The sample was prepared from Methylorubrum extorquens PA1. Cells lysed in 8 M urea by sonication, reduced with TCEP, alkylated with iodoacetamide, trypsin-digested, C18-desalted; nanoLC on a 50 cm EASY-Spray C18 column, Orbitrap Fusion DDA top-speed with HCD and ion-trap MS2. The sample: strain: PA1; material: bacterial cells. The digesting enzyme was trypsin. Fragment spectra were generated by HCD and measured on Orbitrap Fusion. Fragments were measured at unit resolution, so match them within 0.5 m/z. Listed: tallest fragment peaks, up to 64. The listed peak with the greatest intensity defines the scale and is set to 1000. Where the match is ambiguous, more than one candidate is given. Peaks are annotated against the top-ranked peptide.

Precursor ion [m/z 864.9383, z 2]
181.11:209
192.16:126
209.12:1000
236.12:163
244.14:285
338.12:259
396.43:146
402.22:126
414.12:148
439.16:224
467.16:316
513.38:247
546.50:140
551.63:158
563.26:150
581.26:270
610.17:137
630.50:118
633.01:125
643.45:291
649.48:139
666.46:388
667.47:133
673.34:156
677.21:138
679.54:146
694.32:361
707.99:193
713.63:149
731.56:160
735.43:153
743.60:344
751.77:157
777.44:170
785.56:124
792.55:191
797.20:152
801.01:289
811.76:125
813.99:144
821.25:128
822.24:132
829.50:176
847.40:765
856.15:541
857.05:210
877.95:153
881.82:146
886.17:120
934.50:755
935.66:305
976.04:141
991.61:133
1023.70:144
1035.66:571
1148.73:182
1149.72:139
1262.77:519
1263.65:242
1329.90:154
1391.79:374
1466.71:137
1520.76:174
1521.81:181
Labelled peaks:
244.14	y2
934.50	y9
1035.66	y10
1148.73	y11
1262.77	y12
1391.79	y13
1520.76	y14
829.50	y15²⁺
209.12	b2
338.12	b3
467.16	b4
581.26	b5
694.32	b6
743.60	b14²⁺
677.21	b6-NH3
777.44	b7-H2O
181.11	a2
439.16	a4 or y8²⁺
563.26	b5-H2O or y4
856.15	prec-H2O²⁺
935.66	y9+i
1149.72	y11+i
1263.65	y12+i
1521.81	y14+i
Candidate peptides:
* AHEENLTGTAAAYRPK | almost certain, 99%
Modifications: none | Elemental formula: C74H117N23O25 | Theoretical neutral mass: 1727.8591 Da | Share of listed intensity explained: 53% | Backbone bonds with an ion: 8 of 15 | Precursor neutral mass: 1727.862 Da | Residues whose order the peaks leave open: G8-R14, P15-K16